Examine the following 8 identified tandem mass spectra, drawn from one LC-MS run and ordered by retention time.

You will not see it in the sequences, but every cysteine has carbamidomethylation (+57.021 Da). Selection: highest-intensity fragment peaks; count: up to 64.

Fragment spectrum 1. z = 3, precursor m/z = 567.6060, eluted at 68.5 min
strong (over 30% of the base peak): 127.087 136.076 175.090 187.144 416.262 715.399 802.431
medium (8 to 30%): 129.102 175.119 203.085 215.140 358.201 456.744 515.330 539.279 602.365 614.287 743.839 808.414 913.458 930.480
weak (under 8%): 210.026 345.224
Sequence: TLCVHGDNDSSVAAVR
Chance of being right: 90%
PTMs: only the fixed ones | Bonds covered: 7 of 15 | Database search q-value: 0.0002 | Protein's organism: Pseudomonas putida | Order not fixed by the main ion series: T1-L2, C3-V4, H5-S10, A14-V15
Identified fragments: 175.119 y1; 187.144 a2; 215.140 b2; 345.224 y3; 416.262 y4; 515.330 y5; 602.365 y6; 614.287 y12++; 743.839 y14++

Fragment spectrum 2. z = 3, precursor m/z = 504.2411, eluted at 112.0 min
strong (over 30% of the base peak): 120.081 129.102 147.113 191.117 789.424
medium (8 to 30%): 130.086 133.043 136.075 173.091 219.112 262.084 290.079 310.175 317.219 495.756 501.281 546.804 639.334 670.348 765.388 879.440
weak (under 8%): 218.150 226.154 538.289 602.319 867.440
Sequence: CEEPKDLTDLYK
Chance of being right: 99%
PTMs: only the fixed ones | Bonds covered: 7 of 11 | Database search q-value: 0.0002 | Protein's organism: Pseudomonas putida | Order not fixed by the main ion series: C1-E2, P4-K5, D6-L7, D9-L10
Identified fragments: 129.102 y1-H2O; 130.086 y1-NH3; 133.043 a1; 136.075 Y immonium; 147.113 y1; 262.084 a2; 290.079 b2; 310.175 y2; 538.289 y4; 546.804 y9++; 602.319 y10-H2O++; 639.334 y5; 867.440 y7

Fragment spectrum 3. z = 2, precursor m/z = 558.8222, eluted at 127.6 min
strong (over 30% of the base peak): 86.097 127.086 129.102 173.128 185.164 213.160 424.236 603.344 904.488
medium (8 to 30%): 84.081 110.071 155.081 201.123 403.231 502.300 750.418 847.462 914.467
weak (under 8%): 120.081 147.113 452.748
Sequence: VLGPFTVGAGAK
Chance of being right: 99%
PTMs: none | Bonds covered: 7 of 11 | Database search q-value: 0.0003 | Protein's organism: Pseudomonas putida | Order not fixed by the main ion series: V1-L2, G8-A11
Identified fragments: 84.081 K-NH3 immonium; 86.097 L/I immonium; 120.081 F immonium; 127.086 int(GP-CO); 129.102 y1-H2O; 147.113 y1; 155.081 int(GP); 185.164 a2; 201.123 y2-NH3; 213.160 b2; 403.231 y5; 424.236 y9++; 452.748 y10++; 502.300 y6; 603.344 y7; 750.418 y8; 847.462 y9; 904.488 y10

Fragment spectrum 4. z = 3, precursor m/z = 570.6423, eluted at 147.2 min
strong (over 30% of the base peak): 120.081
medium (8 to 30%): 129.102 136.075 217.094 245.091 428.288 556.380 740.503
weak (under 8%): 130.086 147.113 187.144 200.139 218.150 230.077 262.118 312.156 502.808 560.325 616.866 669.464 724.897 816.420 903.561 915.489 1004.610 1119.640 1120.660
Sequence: FNDTLDTYALKPLAK
Chance of being right: 99%
PTMs: none | Bonds covered: 11 of 14 | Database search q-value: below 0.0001 | Protein's organism: Pseudomonas putida | Order not fixed by the main ion series: F1-N2, D3-T4, P12-L13
Identified fragments: 120.081 F immonium; 129.102 y1-H2O; 130.086 y1-NH3; 136.075 Y immonium; 147.113 y1; 200.139 y2-H2O; 218.150 y2; 230.077 int(ND); 245.091 b2-NH3; 262.118 b2; 428.288 y4; 502.808 y9++; 556.380 y5; 560.325 y10++; 616.866 y11++; 669.464 y6; 724.897 y13++; 740.503 y7; 903.561 y8; 1004.610 y9; 1119.640 y10

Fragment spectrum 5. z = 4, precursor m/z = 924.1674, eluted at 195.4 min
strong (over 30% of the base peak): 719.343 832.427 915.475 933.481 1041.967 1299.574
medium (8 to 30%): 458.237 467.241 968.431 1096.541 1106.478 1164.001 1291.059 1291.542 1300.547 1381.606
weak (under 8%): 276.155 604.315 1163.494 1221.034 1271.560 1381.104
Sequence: RAAYAADITYGTNNEFGFDYLRDNMAFSQDEK
Chance of being right: 90%
PTMs: none | Bonds covered: 10 of 31 | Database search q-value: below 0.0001 | Protein's organism: Pseudomonas putida | Order not fixed by the main ion series: R1-A6, G11-N13, G17-D30, E31-K32
Identified fragments: 276.155 y2; 458.237 b9-H2O++; 467.241 b9++; 604.315 b6; 719.343 b7; 832.427 b8; 915.475 b9-H2O; 933.481 b9; 968.431 y16++; 1041.967 y17++; 1096.541 b10; 1106.478 y18++; 1163.494 y19++; 1164.001 y19++ iso1; 1291.059 y22-NH3++; 1299.574 y22++; 1381.104 y23++; 1381.606 y23++ iso1

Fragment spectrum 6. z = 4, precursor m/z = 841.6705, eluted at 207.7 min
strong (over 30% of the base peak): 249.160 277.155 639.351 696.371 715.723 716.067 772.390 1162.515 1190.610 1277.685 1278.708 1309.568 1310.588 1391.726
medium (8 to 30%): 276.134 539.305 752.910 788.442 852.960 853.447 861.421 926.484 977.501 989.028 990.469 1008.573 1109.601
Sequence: LYIDGAYVDAGSDATFEAINPATGEVLAHVQR
Chance of being right: 90%
PTMs: none | Bonds covered: 10 of 31 | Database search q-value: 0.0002 | Protein's organism: Pseudomonas putida | Order not fixed by the main ion series: L1-Y2, I3-T15, P21-A22, G24-A28, H29-R32
Identified fragments: 249.160 a2; 277.155 b2; 539.305 y4; 639.351 y12++; 696.371 y13++; 752.910 y14++; 788.442 y15++; 852.960 y16++; 926.484 y17++; 1008.573 y9; 1109.601 y10; 1277.685 y12; 1391.726 y13

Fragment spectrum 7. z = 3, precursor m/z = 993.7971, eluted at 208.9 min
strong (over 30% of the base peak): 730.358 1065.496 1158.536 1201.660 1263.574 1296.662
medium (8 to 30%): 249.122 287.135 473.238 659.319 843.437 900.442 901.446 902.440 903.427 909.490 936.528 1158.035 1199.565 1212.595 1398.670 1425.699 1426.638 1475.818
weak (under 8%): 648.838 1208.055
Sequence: VREM(+15.99)IEEMASAYQEPEQVIAWYYK
Chance of being right: 85%
Other candidates: VREMIEEM(+15.99)ASAYQEPEQVIAWYYK 5%
PTMs: oxidation on M4 | Bonds covered: 9 of 23 | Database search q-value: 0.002 | Protein's organism: Pseudomonas putida | Order not fixed by the main ion series: V1-E7, M8-A11, P15-V18, Y22-K24
Identified fragments (first sequence): 473.238 y3; 648.838 y10++; 659.319 y4; 730.358 y5; 843.437 y6; 903.427 b7; 1263.574 b11; 1296.662 y10; 1425.699 y11; 1426.638 b12

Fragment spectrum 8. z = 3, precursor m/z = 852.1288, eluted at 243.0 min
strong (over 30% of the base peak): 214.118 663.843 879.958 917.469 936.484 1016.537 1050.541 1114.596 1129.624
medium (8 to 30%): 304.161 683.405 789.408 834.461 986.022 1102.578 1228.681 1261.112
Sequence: VNIKEVLSEGQEVIVQVEKEER
Chance of being right: 99%
PTMs: none | Bonds covered: 12 of 21 | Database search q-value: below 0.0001 | Protein's organism: Pseudomonas putida | Order not fixed by the main ion series: V1-N2, S8-E12, V17-E20, E21-R22
Identified fragments: 214.118 b2; 304.161 y2; 663.843 b12++; 683.405 b6; 789.408 y6; 879.958 y15++; 917.469 y7; 936.484 y16++; 986.022 y17++; 1016.537 y8; 1050.541 y18++; 1114.596 y19++; 1129.624 y9; 1228.681 y10

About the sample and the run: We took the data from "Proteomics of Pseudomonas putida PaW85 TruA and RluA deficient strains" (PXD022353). The sample was sourced from Pseudomonas putida KT2440. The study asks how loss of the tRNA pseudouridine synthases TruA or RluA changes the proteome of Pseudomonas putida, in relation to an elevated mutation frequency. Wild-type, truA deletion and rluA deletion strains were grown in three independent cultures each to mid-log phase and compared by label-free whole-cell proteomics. Sample details: strain: PaW85 (KT2440 isogenic); material: whole cells; genotype: rluA deletion; medium: M9 glucose + casamino acids; time: mid-log phase. Digestion of the proteins employed trypsin. MS used: LTQ Orbitrap XL.